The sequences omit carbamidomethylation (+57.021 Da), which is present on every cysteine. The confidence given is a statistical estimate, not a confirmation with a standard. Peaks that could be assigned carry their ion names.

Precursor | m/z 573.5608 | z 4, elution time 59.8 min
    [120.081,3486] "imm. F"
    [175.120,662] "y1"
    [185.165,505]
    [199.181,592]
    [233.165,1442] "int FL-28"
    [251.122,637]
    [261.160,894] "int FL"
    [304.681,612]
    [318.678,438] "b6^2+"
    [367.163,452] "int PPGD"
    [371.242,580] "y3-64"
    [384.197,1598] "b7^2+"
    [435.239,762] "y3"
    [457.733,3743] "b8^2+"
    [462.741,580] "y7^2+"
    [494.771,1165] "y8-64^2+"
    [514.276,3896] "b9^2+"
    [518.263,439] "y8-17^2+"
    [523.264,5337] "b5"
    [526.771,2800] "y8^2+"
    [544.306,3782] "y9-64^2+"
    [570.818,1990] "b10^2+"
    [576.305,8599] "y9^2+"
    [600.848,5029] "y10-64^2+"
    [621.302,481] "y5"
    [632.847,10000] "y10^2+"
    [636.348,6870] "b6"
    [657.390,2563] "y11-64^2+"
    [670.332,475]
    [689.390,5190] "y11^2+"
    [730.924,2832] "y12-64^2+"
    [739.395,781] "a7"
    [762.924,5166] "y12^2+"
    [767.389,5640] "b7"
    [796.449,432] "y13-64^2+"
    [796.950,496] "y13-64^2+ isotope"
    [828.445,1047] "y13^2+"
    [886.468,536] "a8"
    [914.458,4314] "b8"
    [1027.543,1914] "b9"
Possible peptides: {"RPPGDIMFLLVQRFGELM[+15.9949]R": 0.99}
Mods: oxidation on M18
Elemental formula: C103H167N29O26S2
Monoisotopic mass: 2290.2078 Da
Precursor mass error: +2.7 ppm
Explained intensity: 97%
Bonds covered: 11 of 18
Protein's organism: Homo sapiens
Observed mass: 2290.214 Da
Order taken from the database: R1-D5, R13-F14, G15-E16, L17-M18

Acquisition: The sample is from Homo sapiens. Digested with trypsin. Dissociation method: HCD.